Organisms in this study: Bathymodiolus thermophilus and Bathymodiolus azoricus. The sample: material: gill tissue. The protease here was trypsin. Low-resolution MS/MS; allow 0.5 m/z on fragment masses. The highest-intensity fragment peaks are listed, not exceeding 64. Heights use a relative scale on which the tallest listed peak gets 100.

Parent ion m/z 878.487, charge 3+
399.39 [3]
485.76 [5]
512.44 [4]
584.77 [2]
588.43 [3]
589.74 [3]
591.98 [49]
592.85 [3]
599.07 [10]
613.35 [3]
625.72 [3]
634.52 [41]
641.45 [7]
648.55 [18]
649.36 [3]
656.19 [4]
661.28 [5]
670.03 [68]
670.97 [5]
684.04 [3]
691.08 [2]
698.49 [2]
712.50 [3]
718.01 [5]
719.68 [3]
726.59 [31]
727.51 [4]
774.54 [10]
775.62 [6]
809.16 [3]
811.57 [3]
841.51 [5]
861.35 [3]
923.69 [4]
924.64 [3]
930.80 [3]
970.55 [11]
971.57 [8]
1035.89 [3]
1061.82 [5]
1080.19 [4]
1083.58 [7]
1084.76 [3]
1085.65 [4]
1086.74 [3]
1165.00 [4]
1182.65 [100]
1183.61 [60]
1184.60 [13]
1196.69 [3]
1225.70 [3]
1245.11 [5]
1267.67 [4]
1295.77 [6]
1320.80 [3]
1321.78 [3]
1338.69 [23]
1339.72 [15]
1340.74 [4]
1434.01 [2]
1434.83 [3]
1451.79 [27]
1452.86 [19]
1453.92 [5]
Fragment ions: {"y9++": 485.76, "b5": 512.44, "y5": 588.43, "y11++": 591.98, "b11++": 599.07, "a6": 613.35, "b12++": 634.52, "b6": 641.45, "y12++": 648.55, "b13++": 670.03, "y13++": 684.04, "b14++": 726.59, "y7": 774.54, "y7 isotope": 775.62, "b8": 841.51, "y9": 970.55, "y9 isotope": 971.57, "y20++": 1061.82, "b21++": 1080.19, "b10": 1083.58, "b10 isotope": 1084.76, "y10": 1085.65, "y10 isotope": 1086.74, "y11": 1182.65, "y11 isotope": 1183.61, "b11": 1196.69, "b12": 1267.67, "y12": 1295.77, "b13": 1338.69, "b13 isotope": 1339.72, "b14-NH3": 1434.83, "b14": 1451.79, "b14 isotope": 1452.86}
Matches: {"LDGIIESLNQIAALPDPVGEITNLK": 0.99}
Modifications: none | Chemical formula: C117H197N29O39 | Calculated monoisotopic mass: 2632.4323 Da | Measured neutral mass: 2632.439 Da | Stretches of unproven order: L1-I5, S7-L8, N9-Q10, P17-V18, G19-E20, T22-K25